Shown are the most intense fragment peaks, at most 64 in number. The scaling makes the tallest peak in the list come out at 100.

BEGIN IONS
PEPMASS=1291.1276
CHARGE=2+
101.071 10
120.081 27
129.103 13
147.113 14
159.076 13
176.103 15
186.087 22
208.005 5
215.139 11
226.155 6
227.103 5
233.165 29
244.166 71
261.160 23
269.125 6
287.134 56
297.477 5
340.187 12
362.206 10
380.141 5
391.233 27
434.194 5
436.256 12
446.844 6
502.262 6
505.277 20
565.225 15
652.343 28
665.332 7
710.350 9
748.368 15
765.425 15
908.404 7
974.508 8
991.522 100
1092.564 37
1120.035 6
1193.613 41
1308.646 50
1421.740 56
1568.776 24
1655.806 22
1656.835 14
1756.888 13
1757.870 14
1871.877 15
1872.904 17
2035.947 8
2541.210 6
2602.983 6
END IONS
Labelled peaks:
101.071: immonium Q
120.081: immonium F
129.103: y1-18
147.113: y1
159.076: int TG
186.087: int GQ
215.139: int LT
226.155: y2-18
227.103: int PE
233.165: a2
244.166: y2
261.160: b2
269.125: int TGQ-18
287.134: int TGQ
340.187: int PEL
362.206: b3
380.141: int YDT
391.233: y3
505.277: y4
652.343: y5
710.350: b6
748.368: int PELFNF
765.425: y6
908.404: b8-18
974.508: y8-17
991.522: y8
1092.564: y9
1193.613: y10
1308.646: y11
1421.740: y12
1568.776: y13
1655.806: y14
1756.888: y15
1871.877: y16
Leading candidate: FLTGQYDTSFIDTTPELFNFPK
Estimated probability: 99%
PTMs: none | Error: -0.7 ppm | Backbone bonds with an ion: 17 of 21 | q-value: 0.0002 | Precursor neutral mass: 2580.241 Da

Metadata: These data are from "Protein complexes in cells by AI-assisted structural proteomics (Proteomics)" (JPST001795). The sample analysed here came from Bacillus subtilis subsp. subtilis str. 168. Protease: trypsin. Acquired on Q Exactive.